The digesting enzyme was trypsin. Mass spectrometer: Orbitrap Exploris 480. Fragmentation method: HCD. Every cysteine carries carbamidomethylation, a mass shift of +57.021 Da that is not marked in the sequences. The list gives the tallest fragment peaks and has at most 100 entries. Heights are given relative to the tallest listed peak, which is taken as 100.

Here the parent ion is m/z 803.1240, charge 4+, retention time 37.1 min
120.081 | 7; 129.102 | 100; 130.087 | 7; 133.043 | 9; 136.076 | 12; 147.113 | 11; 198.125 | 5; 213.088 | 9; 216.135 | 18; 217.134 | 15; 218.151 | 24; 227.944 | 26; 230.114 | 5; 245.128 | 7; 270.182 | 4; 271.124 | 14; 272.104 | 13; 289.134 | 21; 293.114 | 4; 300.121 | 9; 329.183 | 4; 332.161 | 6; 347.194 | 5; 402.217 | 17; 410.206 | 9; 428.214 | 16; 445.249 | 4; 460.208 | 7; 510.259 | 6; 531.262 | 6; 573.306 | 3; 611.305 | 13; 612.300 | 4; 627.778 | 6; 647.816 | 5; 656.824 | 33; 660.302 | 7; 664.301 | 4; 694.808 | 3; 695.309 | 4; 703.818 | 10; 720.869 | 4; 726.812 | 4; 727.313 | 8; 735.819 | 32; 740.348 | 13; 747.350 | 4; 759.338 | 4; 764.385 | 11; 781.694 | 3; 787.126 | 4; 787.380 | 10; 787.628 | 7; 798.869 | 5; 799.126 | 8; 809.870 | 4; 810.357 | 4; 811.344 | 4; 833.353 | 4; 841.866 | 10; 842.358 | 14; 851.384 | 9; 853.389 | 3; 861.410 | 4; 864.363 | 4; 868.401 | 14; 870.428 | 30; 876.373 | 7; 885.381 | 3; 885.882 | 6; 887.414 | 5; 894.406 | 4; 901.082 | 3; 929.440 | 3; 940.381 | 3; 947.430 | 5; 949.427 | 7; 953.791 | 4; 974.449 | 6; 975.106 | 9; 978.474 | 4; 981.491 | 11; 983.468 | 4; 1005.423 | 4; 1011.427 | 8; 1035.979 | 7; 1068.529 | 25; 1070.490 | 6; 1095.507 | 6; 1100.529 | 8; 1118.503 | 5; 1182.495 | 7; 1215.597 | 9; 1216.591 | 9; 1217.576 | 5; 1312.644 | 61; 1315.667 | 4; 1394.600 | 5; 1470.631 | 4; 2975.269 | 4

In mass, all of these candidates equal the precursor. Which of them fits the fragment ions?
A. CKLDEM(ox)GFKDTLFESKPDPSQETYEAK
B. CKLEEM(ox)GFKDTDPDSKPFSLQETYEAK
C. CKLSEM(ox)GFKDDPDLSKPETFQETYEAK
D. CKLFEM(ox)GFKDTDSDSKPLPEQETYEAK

Chosen: B (CKLEEM(ox)GFKDTDPDSKPFSLQETYEAK). Matched b and y ions stand at 11 for A, 30 for B, 11 for C and 11 for D.

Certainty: 0.99
Peak labels:
- 120.081: imm(F)
- 129.102: y1-H2O
- 130.087: y1-NH3
- 133.043: a1
- 136.076: imm(Y)
- 147.113: y1
- 198.125: int(SK-H2O)
- 213.088: int(DP)
- 216.135: int(SK)
- 217.134: int(PF-CO)
- 218.151: y2
- 245.128: int(PF)
- 271.124: b2-H2O
- 272.104: b2-NH3
- 289.134: b2
- 293.114: int(YE)
- 300.121: int(PDS)
- 329.183: y3-H2O
- 332.161: int(PFS)
- 347.194: y3
- 402.217: b3
- 428.214: int(PDSK)
- 445.249: int(PFSL)
- 460.208: int(KDTD)
- 510.259: y4
- 531.262: b4
- 573.306: int(PFSLQ)
- 611.305: y5
- 627.778: b10 2+
- 647.816: y11-H2O 2+
- 656.824: y11 2+
- 660.302: b5
- 720.869: y12 2+
- 726.812: b12-H2O 2+
- 727.313: b12-NH3 2+
- 735.819: b12 2+
- 740.348: y6
- 764.385: y13 2+
- 787.126: precursor-CH4SO 4+
- 787.380: precursor-CH4SO 4+ iso1
- 787.628: precursor-CH4SO 4+ iso2
- 798.869: precursor-NH3 4+
- 799.126: precursor-NH3 4+ iso1
- 833.353: b14-NH3 2+
- 841.866: b14 2+
- 851.384: y7-NH3
- 861.410: y15-H2O 2+
- 864.363: b7
- 868.401: y7
- 870.428: y15 2+
- 876.373: b15-H2O 2+
- 885.381: b15 2+
- 885.882: b15 2+ iso1
- 947.430: b8-CH4SO
- 949.427: b16 2+
- 974.449: y25 3+
- 978.474: y17 2+
- 981.491: y8
- 1011.427: b8
- 1035.979: y18 2+
- 1068.529: y9
- 1070.490: precursor 3+
- 1215.597: y10
- 1216.591: y10 iso1
- 1312.644: y11
- 1470.631: b12
- 2975.269: b25-NH3